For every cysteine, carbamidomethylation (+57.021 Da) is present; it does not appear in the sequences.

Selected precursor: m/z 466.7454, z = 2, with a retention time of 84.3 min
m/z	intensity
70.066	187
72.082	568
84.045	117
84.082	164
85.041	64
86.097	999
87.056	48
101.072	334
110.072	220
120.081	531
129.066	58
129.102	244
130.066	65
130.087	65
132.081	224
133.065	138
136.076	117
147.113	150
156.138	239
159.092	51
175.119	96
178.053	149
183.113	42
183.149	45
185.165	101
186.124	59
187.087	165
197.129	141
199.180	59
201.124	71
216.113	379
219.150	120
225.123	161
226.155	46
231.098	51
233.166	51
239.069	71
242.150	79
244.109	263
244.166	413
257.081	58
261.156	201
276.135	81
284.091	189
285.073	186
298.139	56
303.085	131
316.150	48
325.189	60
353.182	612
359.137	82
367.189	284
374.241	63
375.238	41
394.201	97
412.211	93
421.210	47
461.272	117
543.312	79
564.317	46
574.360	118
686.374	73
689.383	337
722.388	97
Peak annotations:
86.097 → imm. L/I
216.113 → a2
689.383 → y6
244.109 → b2
129.102 → y1-18
261.156 → y2
84.082 → imm. K-17
147.113 → y1
574.360 → y5
461.272 → y4
359.137 → b3
130.087 → y1-17
374.241 → y3
298.139 → int. DLS-18
159.092 → imm. W
316.150 → int. DLS
87.056 → imm. N
Candidate peptides:
- GWDLSINK, near certain, 99%
Modifications: none | Chemical formula: C42H65N11O13 | Precursor error: -0.1 ppm | Explained intensity: 33% | Bond coverage: 6 of 7 | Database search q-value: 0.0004 | Protein match: Casein kinase I homolog 2 (YCK2, P23292)

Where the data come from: The sample under study is from Saccharomyces cerevisiae. Experimental condition: treatment: anti-FLAG pull-down (bait Xrn1-FLAG); extract: SDS-PAGE in-gel tryptic digest. Peptides were generated by digestion with trypsin. The instrument was Q Exactive, and the fragmentation method was HCD.